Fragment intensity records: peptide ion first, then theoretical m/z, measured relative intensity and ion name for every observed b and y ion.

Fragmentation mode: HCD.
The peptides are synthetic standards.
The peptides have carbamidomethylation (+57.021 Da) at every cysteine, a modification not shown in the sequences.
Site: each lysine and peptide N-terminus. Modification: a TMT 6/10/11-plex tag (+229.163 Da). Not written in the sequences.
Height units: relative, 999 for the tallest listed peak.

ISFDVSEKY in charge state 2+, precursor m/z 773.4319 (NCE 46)
343.254=500 <b1+>
430.286=380 <b2+>
539.339=250 <y2+>
577.355=110 <b3+>
668.382=80 <y3+>
692.382=999 <b4+>
755.414=160 <y4+>
791.450=110 <b5+>
854.482=90 <y5+>
878.482=80 <b6+>
969.509=30 <y6+>
1007.525=30 <b7+>
1116.578=10 <y7+>
1203.609=20 <y8+>

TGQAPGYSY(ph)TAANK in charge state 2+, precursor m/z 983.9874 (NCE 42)
331.218=210 <b1+>
376.276=300 <y1+>
388.239=300 <b2+>
490.319=250 <y2+>
516.298=999 <b3+>
561.356=220 <y3+>
587.335=460 <b4+>
632.393=160 <y4+>
684.388=30 <b5+>
733.441=110 <y5+>
741.409=80 <b6+>
904.473=60 <b7+>
976.470=20 <y6+>
991.505=40 <b8+>
1063.502=30 <y7+>
1283.587=20 <y9+>
1380.640=20 <y10+>

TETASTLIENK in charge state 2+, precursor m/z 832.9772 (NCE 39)
331.218=629 <b1+>
376.276=759 <y1+>
460.260=999 <b2+>
490.319=959 <y2+>
561.308=709 <b3+>
619.361=739 <y3+>
632.345=669 <b4+>
719.377=609 <b5+>
732.445=460 <y4+>
820.425=689 <b6+>
845.529=230 <y5+>
933.509=569 <b7+>
946.577=140 <y6+>
1033.609=170 <y7+>
1046.593=280 <b8+>
1104.646=100 <y8+>
1175.636=100 <b9+>
1205.694=70 <y9+>
1289.679=40 <b10+>

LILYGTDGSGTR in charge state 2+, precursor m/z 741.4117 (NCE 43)
175.119=370 <y1+>
276.167=30 <y2+>
333.188=50 <y3+>
343.254=999 <b1+>
420.220=40 <y4+>
456.338=579 <b2+>
477.242=989 <y5+>
569.422=310 <b3+>
592.269=40 <y6+>
693.316=10 <y7+>
732.486=70 <b4+>
750.338=70 <y8+>
789.507=50 <b5+>
890.555=10 <b6+>
913.401=80 <y9+>
1005.582=30 <b7+>
1026.485=80 <y10+>
1062.603=10 <b8+>
1139.569=60 <y11+>
1307.704=10 <b11+>

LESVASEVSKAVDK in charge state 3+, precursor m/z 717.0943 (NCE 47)
343.254=539 <b1+>
376.276=999 <y1+>
472.297=539 <b2+>
491.303=200 <y2+>
509.837=10 <y5++>
553.353=30 <y6++>
559.329=470 <b3+>
590.371=120 <y3+>
602.887=30 <y7++>
658.397=250 <b4+>
661.408=140 <y4+>
667.408=10 <y8++>
710.924=20 <y9++>
729.434=200 <b5+>
744.937=30 <b10++>
746.443=10 <y10++>
780.456=20 <b11++>
816.466=120 <b6+>
839.493=10 <y12++>
887.504=20 <b13++>
945.509=140 <b7+>
1018.666=10 <y5+>
1044.578=60 <b8+>
1105.698=20 <y6+>

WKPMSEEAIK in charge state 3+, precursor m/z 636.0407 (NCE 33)
376.276=809 <y1+>
387.257=999 <b2++>
416.250=330 <b1+>
489.360=480 <y2+>
501.304=440 <b4++>
544.820=350 <b5++>
560.397=529 <y3+>
609.341=450 <b6++>
673.863=869 <b7++>
689.440=390 <y4+>
709.381=999 <b8++>
745.936=799 <y9++>
765.923=430 <b9++>
773.507=100 <b2+>
818.482=130 <y5+>
905.514=240 <y6+>
1036.555=80 <y7+>
1133.607=909 <y8+>
1217.675=90 <b6+>

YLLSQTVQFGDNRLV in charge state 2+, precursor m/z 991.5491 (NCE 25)
393.234=253 <b1+>
501.314=999 <y4+>
506.318=298 <b2+>
619.402=358 <b3+>
673.363=119 <y6+>
706.434=134 <b4+>
820.431=134 <y7+>
834.492=149 <b5+>
876.468=283 <b13++>
933.010=388 <b14++>
935.540=119 <b6+>
948.490=194 <y8+>
1034.608=194 <b7+>
1047.558=89 <y9+>
1148.606=134 <y10+>
1162.667=134 <b8+>
1276.664=60 <y11+>
1309.735=104 <b9+>
1363.696=253 <y12+>
1476.781=119 <y13+>
1481.784=328 <b11+>
1589.865=75 <y14+>

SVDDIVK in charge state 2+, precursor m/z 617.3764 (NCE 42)
317.202=340 <b1+>
376.276=529 <y1+>
416.271=130 <b2+>
475.344=300 <y2+>
531.298=380 <b3+>
588.428=310 <y3+>
646.325=999 <b4+>
703.455=180 <y4+>
759.409=280 <b5+>
818.482=120 <y5+>
858.477=140 <b6+>
917.551=50 <y6+>

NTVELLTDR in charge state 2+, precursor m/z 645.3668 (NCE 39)
175.119=999 <y1+>
290.146=60 <y2+>
344.213=190 <b1+>
391.194=50 <y3+>
445.261=170 <b2+>
504.278=40 <y4+>
544.329=120 <b3+>
617.362=130 <y5+>
673.372=380 <b4+>
746.404=40 <y6+>
786.456=200 <b5+>
845.473=40 <y7+>
899.540=50 <b6+>
946.520=40 <y8+>
1115.615=60 <b8+>

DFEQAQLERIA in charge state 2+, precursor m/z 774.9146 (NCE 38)
203.139=100 <y2+>
345.197=999 <b1+>
359.240=470 <y3+>
488.283=80 <y4+>
492.266=280 <b2+>
601.367=60 <y5+>
621.308=420 <b3+>
673.849=180 <b9++>
729.425=50 <y6+>
749.367=410 <b4+>
800.462=90 <y7+>
820.404=280 <b5+>
928.521=120 <y8+>
948.462=270 <b6+>
1057.564=60 <y9+>
1061.547=50 <b7+>
1190.589=60 <b8+>
1204.632=240 <y10+>